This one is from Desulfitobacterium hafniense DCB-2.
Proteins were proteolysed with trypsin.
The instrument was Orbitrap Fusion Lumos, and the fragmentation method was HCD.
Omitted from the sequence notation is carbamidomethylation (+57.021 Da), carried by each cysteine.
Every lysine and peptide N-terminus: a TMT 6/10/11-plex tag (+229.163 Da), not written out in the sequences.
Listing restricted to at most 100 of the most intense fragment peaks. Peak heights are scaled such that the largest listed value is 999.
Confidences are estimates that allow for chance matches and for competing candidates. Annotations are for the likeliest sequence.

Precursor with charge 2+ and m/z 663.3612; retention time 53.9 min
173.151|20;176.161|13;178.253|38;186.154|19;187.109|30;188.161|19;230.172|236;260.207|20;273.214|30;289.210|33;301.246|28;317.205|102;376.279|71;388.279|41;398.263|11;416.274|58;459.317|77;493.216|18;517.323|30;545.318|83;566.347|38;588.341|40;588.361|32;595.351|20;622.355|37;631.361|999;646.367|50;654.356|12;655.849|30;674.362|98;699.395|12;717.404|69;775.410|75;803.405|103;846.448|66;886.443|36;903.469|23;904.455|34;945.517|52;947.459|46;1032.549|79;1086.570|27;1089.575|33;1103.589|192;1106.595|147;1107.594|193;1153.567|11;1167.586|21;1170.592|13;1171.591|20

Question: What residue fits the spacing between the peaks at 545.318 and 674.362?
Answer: The step is 129.044; glutamate (E) has residue mass 129.043 and matches it.

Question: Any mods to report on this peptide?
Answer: Yes. Modification entry: oxidation on M6.

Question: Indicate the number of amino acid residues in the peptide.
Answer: Residue count: 7.

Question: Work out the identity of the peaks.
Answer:
  376.279 y(1) +K
  317.205 b(1) +S
  416.274 b(2) +V
  545.318 b(3) +E
  674.362 b(4) +E
  803.405 b(5) +E
  459.317 y(2)-CH4SO
  588.361 y(3)-CH4SO
  717.404 y(4)-CH4SO
  846.448 y(5)-CH4SO
  945.517 y(6)-CH4SO
  398.263 b(2)-H2O
  886.443 b(6)-CH4SO
  289.210 a(1)
  388.279 a(2)
  517.323 a(3)
  646.367 a(4)
  775.410 a(5)
  631.361 parent-CH4SO++
  654.356 parent-H2O++
  230.172 tag ion

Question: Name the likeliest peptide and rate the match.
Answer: SVEEEM[+15.9949]K (confident, 99%)

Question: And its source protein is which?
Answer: Addiction module antitoxin, RelB/DinJ family (Dhaf_3445, B8FPN1), residues 90 to 96.